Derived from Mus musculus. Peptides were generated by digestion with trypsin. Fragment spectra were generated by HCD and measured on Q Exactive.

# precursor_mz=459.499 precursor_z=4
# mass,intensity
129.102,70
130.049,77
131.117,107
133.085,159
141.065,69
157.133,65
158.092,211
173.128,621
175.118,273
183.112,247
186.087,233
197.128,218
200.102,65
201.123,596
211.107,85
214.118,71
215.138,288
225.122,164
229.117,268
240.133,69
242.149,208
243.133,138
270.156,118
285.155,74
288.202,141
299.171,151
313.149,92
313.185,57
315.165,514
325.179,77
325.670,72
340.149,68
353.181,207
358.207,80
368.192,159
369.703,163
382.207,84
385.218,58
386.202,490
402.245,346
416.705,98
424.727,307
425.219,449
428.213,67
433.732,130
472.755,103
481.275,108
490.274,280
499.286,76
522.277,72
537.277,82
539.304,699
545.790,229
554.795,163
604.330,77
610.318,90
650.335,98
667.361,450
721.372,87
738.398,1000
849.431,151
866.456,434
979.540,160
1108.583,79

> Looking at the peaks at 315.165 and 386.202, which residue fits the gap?
Subtraction gives 71.037, which matches the residue mass of alanine (A) (71.037).

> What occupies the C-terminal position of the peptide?
R, arginine.

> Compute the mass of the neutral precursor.
Subtract 1.00728 from the m/z and multiply the result by 4: 1833.967 Da.

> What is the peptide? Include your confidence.
TVNALEVELQAQHNLR
Reliability: 99%

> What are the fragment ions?
738.398 y6 | 539.304 y4 | 173.128 a2 | 201.123 b2 | 315.165 b3 | 386.202 b4 | 667.361 y5 | 425.219 y7-NH3++ | 866.456 y7 | 402.245 y3 | 215.138 int. LE-CO | 490.274 y8++ | 175.118 y1 | 229.117 int. EV | 183.112 b2-H2O | 186.087 int. NA | 545.790 y9-H2O++ | 158.092 y1-NH3 | 242.149 int. LQ | 225.122 int. LE-H2O | 369.703 y6++ | 554.795 y9++ | 979.540 y8 | 368.192 b4-H2O | 299.171 int. NAL | 849.431 y7-NH3 | 288.202 y2 | 243.133 int. LE | 433.732 y7++ | 270.156 y4++ | 481.275 b5-H2O | 650.335 y5-NH3 | 610.318 b6-H2O | 721.372 y6-NH3 | 211.107 int. EV-H2O | 358.207 a4 | 1108.583 y9 | 604.330 y10++ | 499.286 b5 | 285.155 int. VNA | 522.277 y4-NH3 | 325.670 y5-NH3++ | 214.118 int. VN | 428.213 int. NALE | 200.102 int. QA | 385.218 y3-NH3 | 313.185 int. LQA

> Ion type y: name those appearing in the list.
y1, y2, y3, y4, y5, y6, y7, y8, y9 and y10.